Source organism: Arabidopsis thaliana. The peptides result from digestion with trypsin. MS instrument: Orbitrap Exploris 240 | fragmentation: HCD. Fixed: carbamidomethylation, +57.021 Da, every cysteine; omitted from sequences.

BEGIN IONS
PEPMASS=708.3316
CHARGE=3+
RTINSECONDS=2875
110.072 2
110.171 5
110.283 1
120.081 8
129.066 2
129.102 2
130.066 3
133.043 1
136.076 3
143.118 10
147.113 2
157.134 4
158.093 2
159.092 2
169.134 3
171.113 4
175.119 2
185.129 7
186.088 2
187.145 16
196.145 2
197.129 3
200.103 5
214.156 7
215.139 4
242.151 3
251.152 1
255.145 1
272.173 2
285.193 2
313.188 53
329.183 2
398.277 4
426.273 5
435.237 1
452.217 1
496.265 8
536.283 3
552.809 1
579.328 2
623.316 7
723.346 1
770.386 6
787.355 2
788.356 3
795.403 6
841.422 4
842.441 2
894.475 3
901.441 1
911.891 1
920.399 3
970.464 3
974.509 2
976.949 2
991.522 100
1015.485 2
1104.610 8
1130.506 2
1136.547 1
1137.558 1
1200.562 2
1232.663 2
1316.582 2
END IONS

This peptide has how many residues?
A total of 18 residues.

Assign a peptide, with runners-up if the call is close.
{"GLIGTNHNWCEAFSTYPR": "secure, 99%"}

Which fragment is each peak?
y1+ at 175.12 | y2+ at 272.17 | y3+ at 435.24 | y4+ at 536.28 | y5+ at 623.32 | y6+ at 770.39 | y7+ at 841.42 | y8+ at 970.46 | y9+ at 1130.51 | y10+ at 1316.58 | y15++ at 920.40 | y16++ at 976.95 | b2+ at 171.11 | y1-NH3+ at 158.09 | y2-NH3+ at 255.15 | y15-NH3++ at 911.89 | a2+ at 143.12 | imm(H) at 110.07 | imm(F) at 120.08 | imm(C(cam)) at 133.04 | imm(Y) at 136.08 | imm(W) at 159.09
Likely interfering peptide: IAQIPVSEAYLGR (2+, m/z 708.90): b2+ at 185.13 | b3+ at 313.19 | b4+ at 426.27 | y5+ at 579.33 | y7+ at 795.40 | y8+ at 894.48 | y9+ at 991.52 | y10+ at 1104.61 | y11+ at 1232.66